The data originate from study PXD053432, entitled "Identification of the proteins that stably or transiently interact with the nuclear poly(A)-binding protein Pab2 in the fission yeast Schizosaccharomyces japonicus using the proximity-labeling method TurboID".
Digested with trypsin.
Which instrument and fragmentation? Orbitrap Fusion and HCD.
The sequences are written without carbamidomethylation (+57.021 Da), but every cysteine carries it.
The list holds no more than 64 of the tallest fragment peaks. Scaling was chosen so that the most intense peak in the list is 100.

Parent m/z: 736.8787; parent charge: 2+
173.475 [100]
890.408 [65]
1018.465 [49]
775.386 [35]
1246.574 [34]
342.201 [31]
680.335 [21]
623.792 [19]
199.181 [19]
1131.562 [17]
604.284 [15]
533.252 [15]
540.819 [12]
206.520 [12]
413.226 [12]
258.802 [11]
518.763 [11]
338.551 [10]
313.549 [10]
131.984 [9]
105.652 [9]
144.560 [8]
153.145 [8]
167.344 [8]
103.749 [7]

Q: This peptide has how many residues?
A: It contains 12 residues.

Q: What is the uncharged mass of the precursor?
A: The value is 1471.743 Da, the product of (m/z − 1.00728) and 2.

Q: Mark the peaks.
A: y3 413.23 | y6 775.39 | y7 890.41 | y8 1018.47 | y9 1131.56 | y10 1246.57 | y10 2+ 623.79 | y11 2+ 680.34 | b3 342.20 | a2 199.18

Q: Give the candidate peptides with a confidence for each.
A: ILDLQDNTFTHR
Confidence in the match: 99%

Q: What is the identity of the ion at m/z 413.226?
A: The ion observed at m/z 413.226 is y3. It represents the last 3 residues (THR), charge 1+.

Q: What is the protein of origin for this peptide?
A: Ran GAP Rna1 (rna1, B6K6R2), residues 220 to 231.

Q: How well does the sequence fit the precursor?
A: The error is +0.6 ppm relative to the theoretical m/z of 736.8782.

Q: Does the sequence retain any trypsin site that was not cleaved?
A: It has none.